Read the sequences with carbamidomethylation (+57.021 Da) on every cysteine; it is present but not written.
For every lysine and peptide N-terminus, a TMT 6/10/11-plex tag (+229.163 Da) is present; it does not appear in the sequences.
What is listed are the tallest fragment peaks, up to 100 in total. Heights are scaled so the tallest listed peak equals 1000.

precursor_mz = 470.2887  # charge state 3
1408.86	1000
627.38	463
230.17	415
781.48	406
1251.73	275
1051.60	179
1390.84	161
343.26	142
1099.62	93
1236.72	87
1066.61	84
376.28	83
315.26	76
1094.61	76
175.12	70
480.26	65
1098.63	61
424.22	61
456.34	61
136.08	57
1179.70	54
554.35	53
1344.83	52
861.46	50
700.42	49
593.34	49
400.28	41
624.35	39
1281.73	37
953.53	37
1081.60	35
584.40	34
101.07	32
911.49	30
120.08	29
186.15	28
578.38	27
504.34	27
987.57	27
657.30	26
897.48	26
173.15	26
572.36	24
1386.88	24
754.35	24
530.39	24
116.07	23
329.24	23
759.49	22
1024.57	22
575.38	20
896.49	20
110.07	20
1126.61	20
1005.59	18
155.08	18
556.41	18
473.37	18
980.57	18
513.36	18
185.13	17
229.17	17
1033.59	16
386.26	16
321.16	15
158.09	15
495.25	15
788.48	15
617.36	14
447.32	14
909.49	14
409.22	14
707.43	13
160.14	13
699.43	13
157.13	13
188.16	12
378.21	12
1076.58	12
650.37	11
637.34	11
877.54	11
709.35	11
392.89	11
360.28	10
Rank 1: IGIDALATHLR
Confidence in the match: good
Modified residues: only the fixed ones
Chemical formula: C60[13C]4H110N17[15N]O17
Theoretical neutral mass: 1407.8401 Da
Precursor mass error: +3.0 ppm
Share of listed intensity explained: 42%
Bonds covered: 6 of 10
Protein's organism: Cupriavidus necator
Observed mass: 1407.844 Da
Residues the ladder does not order: L6-L10
Fragment matches:
- 110.07: Imm-H
- 158.09: y1-NH3
- 175.12: y1
- 230.17: cleaved tag
- 315.26: a1
- 343.26: b1
- 400.28: b2
- 513.36: b3
- 699.43: b5
- 781.48: y7
- 1066.61: y10
- 1408.86: precursor

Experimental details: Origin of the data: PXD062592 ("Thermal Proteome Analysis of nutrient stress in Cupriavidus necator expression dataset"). The specimen is from Cupriavidus necator H16. The study examines how Cupriavidus necator H16 responds to nitrogen limitation, which induces PHA bioplastic production. Cells were grown 48 h in minimal gluconate medium with full or limited ammonium. They were compared by expression proteomics and by TMT-labelled thermal proteome profiling of intact cells across a heat gradient. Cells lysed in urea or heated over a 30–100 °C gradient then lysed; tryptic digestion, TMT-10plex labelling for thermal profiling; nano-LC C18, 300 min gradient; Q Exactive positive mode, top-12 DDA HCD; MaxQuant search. Digestion: trypsin. The measurements were made on Q Exactive. Where isotope peaks gave a fragment's charge, it was converted to its singly charged m/z.